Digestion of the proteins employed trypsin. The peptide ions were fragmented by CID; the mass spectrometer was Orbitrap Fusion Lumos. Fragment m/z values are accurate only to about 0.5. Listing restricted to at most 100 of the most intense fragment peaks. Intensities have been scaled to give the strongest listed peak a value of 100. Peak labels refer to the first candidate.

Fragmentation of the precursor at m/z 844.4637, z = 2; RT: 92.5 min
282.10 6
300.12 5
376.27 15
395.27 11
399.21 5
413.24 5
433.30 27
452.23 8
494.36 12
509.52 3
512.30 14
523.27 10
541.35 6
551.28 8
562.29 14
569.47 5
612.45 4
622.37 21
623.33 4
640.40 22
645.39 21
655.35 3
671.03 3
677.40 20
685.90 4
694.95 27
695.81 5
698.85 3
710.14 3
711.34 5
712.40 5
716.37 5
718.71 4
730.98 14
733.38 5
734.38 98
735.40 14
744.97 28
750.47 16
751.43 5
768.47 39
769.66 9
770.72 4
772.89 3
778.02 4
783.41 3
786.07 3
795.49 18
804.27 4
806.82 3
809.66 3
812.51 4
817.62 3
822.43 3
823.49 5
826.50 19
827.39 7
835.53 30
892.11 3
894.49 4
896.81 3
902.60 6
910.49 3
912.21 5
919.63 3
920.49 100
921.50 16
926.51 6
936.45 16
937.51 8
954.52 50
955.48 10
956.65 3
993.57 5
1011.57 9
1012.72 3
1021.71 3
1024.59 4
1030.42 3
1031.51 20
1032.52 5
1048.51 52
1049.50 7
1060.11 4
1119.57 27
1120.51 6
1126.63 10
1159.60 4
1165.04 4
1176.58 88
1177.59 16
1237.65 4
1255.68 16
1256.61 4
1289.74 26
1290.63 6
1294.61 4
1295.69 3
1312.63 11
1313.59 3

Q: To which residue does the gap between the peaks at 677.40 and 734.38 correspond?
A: Subtraction gives 56.98, which matches the residue mass of glycine (G) (57.02).

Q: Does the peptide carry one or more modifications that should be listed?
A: Yes, modified as follows: a TMT 6/10/11-plex tag on K14.

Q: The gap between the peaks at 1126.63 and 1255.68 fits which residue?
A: Here the gap is 129.05, a match for glutamate (E) with its residue mass of 129.04.

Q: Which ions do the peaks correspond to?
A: 376.27 (y_1 +K[TMT6plex]); 433.30 (y_2 +G); 562.29 (y_3 +E); 677.40 (y_4 +D); 734.38 (y_5 +G); 920.49 (y_6 +W); 1048.51 (y_7 +Q); 1119.57 (y_8 +A); 1176.58 (y_9 +G); 1289.74 (y_10 +L); 645.39 (y_10^2); 694.95 (y_11^2 +V); 300.12 (b_3 +VTV); 399.21 (b_4 +V); 512.30 (b_5 +L); 569.47 (b_6 +G); 640.40 (b_7 +A); 768.47 (b_8 +Q); 954.52 (b_9 +W); 1011.57 (b_10 +G); 1126.63 (b_11 +D); 1255.68 (b_12 +E); 1312.63 (b_13 +G); 716.37 (y_5-H2O); 1031.51 (y_7-NH3); 1159.60 (y_9-NH3); 282.10 (b_3-H2O); 494.36 (b_5-H2O); 622.37 (b_7-H2O); 750.47 (b_8-H2O); 936.45 (b_9-H2O); 993.57 (b_10-H2O); 1237.65 (b_12-H2O); 1294.61 (b_13-H2O); 541.35 (a_6); 612.45 (a_7); 926.51 (a_9); 551.28 (b_6-H2O or y_8-H2O^2); 835.53 (parent-H2O^2); 623.33 (b_7-H2O isotope); 735.40 (y_5 isotope); 769.66 (b_8 isotope); 921.50 (y_6 isotope); 955.48 (b_9 isotope); 1012.72 (b_10 isotope); 1032.52 (y_7-NH3 isotope); 1049.50 (y_7 isotope); 1120.51 (y_8 isotope); 1177.59 (y_9 isotope); 1256.61 (b_12 isotope); 1290.63 (y_10 isotope); 1313.59 (b_13 isotope)

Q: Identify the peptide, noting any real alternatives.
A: VTVVLGAQWGDEGK[TMT6plex] 0.99